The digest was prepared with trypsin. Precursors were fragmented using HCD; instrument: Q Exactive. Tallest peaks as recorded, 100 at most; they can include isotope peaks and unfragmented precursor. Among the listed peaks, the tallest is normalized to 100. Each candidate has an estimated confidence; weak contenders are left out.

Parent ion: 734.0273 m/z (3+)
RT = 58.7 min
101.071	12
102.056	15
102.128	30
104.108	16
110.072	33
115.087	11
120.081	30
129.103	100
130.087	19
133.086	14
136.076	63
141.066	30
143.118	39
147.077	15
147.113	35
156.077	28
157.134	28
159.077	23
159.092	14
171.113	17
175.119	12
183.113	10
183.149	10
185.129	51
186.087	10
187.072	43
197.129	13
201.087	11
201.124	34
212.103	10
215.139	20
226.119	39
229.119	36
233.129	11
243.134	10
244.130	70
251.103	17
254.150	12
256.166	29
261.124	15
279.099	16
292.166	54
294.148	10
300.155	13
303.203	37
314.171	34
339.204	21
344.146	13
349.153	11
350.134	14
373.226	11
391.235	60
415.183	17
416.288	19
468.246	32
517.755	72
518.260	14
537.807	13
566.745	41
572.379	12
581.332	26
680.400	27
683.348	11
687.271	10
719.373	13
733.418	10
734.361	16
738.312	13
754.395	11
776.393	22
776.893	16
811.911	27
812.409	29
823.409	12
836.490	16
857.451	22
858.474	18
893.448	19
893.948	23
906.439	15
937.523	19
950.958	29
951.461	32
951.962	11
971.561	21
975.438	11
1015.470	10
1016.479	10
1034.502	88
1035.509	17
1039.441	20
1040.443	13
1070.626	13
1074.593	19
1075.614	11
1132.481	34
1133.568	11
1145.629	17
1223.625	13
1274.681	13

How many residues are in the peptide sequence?
A total of 20 residues.

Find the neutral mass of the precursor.
2199.060 Da; that is (m/z − 1.00728) times 3.

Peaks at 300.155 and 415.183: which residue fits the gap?
The difference is 115.028, which corresponds to aspartate (D), residue mass 115.027.

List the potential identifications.
ADIDYANYEAHTTYGVIGVK
Posterior probability: 99%

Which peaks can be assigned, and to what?
imm E (102.056), imm H (110.072), y(1)-H2O (129.103), y(1)-NH3 (130.087), imm Y (136.076), y(1) (147.113), a(2) (159.077), b(2) (187.072), b(3) (300.155), y(3) (303.203), DID internal (344.146), YAN internal (349.153), DYA internal (350.134), b(4) (415.183), y(4) (416.288), y(10)++ (537.807), y(6) (572.379), y(13)++ (719.373), y(14)++ (776.393), y(14)++ isotope (776.893), y(15)++ (811.911), y(15)++ isotope (812.409), y(8) (836.490), y(16)++ (893.448), y(16)++ isotope (893.948), y(9) (937.523), y(17)++ (950.958), y(17)++ isotope (951.461), y(17)++ 2nd isotope (951.962), y(10) (1074.593), y(11) (1145.629), y(12) (1274.681)